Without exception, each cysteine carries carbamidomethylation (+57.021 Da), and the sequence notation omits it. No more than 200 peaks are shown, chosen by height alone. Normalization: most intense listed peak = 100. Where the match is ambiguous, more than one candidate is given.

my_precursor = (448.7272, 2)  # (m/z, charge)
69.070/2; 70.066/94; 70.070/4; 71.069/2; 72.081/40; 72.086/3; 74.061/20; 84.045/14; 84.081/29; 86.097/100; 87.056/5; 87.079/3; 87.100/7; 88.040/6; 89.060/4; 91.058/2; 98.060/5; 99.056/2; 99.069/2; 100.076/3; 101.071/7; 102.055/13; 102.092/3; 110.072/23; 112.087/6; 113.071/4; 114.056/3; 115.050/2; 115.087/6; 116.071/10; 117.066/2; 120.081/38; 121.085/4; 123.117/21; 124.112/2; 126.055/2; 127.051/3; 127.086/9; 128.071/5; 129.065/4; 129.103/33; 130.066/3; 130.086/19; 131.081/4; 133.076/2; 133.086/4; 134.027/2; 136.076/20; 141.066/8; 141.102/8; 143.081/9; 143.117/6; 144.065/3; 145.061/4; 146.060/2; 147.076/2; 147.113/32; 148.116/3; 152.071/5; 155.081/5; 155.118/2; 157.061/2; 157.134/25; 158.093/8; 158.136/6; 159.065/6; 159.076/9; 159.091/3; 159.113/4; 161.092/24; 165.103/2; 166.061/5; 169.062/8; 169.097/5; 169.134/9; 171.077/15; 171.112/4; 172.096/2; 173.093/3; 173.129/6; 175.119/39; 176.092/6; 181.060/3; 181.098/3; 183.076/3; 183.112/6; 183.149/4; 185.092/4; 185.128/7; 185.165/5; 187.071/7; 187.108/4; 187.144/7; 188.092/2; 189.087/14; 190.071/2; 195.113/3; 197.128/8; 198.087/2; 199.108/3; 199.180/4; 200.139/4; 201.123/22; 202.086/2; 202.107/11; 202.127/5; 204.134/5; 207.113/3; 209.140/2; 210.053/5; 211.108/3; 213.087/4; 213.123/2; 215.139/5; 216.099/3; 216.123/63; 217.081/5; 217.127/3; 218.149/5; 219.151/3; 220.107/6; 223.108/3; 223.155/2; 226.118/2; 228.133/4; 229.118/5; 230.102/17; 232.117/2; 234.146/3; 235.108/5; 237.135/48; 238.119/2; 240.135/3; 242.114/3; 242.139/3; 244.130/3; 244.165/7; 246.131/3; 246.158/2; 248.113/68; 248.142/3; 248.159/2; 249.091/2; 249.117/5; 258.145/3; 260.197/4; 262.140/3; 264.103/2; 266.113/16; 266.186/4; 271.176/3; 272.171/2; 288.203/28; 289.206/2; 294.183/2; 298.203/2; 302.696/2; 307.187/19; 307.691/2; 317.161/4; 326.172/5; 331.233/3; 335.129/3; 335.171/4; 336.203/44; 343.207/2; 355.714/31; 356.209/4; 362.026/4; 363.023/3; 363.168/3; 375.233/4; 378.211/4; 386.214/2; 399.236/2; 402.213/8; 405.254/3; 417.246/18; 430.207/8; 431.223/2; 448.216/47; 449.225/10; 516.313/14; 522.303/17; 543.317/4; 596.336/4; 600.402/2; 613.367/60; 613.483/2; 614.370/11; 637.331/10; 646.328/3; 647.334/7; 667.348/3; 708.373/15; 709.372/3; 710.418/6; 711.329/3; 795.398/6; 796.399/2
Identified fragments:
175.119	y1+
288.203	y2+
375.233	y3+
522.303	y4+
637.331	y5+
708.373	y6+
795.398	y7+
189.087	b2+
158.093	y1-NH3+
271.176	y2-NH3+
171.077	b2-H2O+
242.114	b3-H2O+
74.061	a1+
161.092	a2+
86.097	immonium L/I
88.040	immonium D
112.087	immonium R-NH3
120.081	immonium F
87.100	immonium L/I iso1
121.085	immonium F iso1
289.206	y2+ iso1
709.372	y6+ iso1
796.399	y7+ iso1
Proposed peptides: {"TSADFSLR": "near certain"}
Mods: none
Elemental formula: C38H61N11O14
Error: -0.1 ppm
Cleavages seen: 7 of 7
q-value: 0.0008
From protein: ABC transporter ced-7 (ced-7, P34358)
Residues: 461-468
Taxon: Caenorhabditis elegans
Residues whose order the peaks leave open: none

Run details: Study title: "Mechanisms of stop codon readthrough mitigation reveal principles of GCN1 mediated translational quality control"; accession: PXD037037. The study's record names Caenorhabditis elegans and Homo sapiens. The enzyme used for digestion was trypsin. Fragmentation: HCD; instrument: Q Exactive HF.